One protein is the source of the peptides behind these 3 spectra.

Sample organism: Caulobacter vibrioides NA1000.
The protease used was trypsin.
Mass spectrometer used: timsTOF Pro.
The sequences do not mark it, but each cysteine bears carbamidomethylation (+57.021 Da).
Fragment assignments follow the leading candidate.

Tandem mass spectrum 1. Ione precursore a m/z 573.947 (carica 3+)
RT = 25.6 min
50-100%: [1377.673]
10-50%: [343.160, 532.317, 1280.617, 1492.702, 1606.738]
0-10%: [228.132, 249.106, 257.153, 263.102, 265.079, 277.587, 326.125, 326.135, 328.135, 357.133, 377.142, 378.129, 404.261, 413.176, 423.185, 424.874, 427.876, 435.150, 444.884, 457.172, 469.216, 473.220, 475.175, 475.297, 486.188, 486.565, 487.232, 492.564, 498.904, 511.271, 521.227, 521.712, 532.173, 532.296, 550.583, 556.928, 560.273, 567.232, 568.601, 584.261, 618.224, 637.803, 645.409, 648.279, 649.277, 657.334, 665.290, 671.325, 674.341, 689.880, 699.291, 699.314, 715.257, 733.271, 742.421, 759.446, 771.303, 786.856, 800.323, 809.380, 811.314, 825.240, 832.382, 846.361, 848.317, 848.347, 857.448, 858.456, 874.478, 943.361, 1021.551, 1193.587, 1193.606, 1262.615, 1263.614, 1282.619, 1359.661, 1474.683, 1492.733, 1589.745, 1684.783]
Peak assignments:
* 228.13 = b(2)
* 263.10 = internal DF
* 326.14 = b(3)-NH3
* 343.16 = b(3)
* 377.14 = internal FDN
* 378.13 = internal DFD
* 404.26 = y(3)
* 423.19 = b(4)-NH3
* 435.15 = internal GDFD
* 475.30 = y(4)
* 511.27 = y(9)++
* 532.32 = y(5)
* 560.27 = y(10)-NH3++
* 567.23 = b(6)-NH3
* 584.26 = b(6)
* 645.41 = y(6)
* 699.29 = b(7)
* 742.42 = y(7)-NH3
* 759.45 = y(7)
* 846.36 = b(8)
* 857.45 = y(8)-NH3
* 858.46 = y(8)-NH3 iso1
* 874.48 = y(8)
* 1021.55 = y(9)
* 1193.59 = y(11)
* 1262.62 = y(12)-H2O
* 1263.61 = y(12)-H2O iso1
* 1280.62 = y(12)
* 1359.66 = y(13)-H2O
* 1377.67 = y(13)
* 1474.68 = y(14)-H2O
* 1492.70 = y(14)
* 1606.74 = y(15)
Possible sequences:
1. LNDPSGDFDNLGATKR - very high

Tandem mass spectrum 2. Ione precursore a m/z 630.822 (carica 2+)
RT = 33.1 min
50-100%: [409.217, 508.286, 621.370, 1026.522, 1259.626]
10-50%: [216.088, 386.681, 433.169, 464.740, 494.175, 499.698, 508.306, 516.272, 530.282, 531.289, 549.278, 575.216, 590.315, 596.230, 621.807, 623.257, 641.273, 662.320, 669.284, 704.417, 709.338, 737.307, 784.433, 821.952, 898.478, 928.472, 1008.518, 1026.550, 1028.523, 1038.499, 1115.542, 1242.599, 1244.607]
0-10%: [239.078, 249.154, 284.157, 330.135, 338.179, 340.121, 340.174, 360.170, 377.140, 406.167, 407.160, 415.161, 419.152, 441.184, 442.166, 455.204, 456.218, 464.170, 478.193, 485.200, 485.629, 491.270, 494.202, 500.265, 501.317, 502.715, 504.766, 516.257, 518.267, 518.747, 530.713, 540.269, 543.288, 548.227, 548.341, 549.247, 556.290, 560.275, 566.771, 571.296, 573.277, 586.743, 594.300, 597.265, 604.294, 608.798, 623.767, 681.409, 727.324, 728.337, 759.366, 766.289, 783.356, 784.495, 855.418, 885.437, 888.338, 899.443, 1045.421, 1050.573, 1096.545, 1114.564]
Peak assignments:
* 338.18 = y(2)
* 409.22 = y(3)
* 508.29 = y(4)
* 621.37 = y(5)
* 621.81 = prec-H2O++
* 784.43 = y(6)
* 898.48 = y(7)
* 1096.55 = y(9)-NH3
Possible sequences:
1. FSQNYLVAYR - very high

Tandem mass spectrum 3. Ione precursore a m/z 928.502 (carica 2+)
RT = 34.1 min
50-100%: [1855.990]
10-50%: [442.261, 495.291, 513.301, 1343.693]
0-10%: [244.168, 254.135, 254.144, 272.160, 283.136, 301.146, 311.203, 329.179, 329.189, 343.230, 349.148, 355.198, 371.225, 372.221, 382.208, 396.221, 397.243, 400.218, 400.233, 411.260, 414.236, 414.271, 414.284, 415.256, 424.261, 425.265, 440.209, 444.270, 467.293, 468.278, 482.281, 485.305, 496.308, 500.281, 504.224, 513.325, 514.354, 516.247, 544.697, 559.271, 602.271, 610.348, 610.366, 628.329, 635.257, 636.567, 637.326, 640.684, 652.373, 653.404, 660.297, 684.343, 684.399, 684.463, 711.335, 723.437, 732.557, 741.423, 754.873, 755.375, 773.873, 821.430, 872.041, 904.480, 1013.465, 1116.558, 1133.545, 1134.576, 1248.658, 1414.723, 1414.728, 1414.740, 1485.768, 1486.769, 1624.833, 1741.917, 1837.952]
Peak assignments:
* 244.17 = y(2)
* 272.16 = b(3)
* 329.18 = internal TGVA
* 343.23 = a(4)
* 355.20 = y(3)-NH3
* 371.23 = b(4)
* 372.22 = y(3)
* 396.22 = internal APIN
* 414.27 = a(5)
* 424.26 = b(5)-H2O
* 440.21 = internal PIND
* 442.26 = b(5)
* 485.31 = a(6)
* 495.29 = b(6)-H2O
* 500.28 = y(4)
* 513.30 = b(6)
* 610.35 = b(7)
* 660.30 = internal PINDYG
* 684.40 = y(6)
* 723.44 = b(8)
* 741.42 = y(7)
* 821.43 = y(16)++
* 904.48 = y(8)
* 1133.55 = y(10)
* 1343.69 = y(12)
* 1414.73 = y(13)
* 1485.77 = y(14)
* 1486.77 = y(14) iso1
* 1624.83 = y(16)-NH3
* 1855.99 = prec
Possible sequences:
1. LTGVAAPINDYGAIQQPK - very high

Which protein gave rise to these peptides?
TonB-dependent receptor (CCNA_01859, A0A0H3C8C8).

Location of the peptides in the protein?
FSQNYLVAYR (200-209), LTGVAAPINDYGAIQQPK (421-438), LNDPSGDFDNLGATKR (516-531).

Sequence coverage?
Coverage = 44/677 residues = 6%.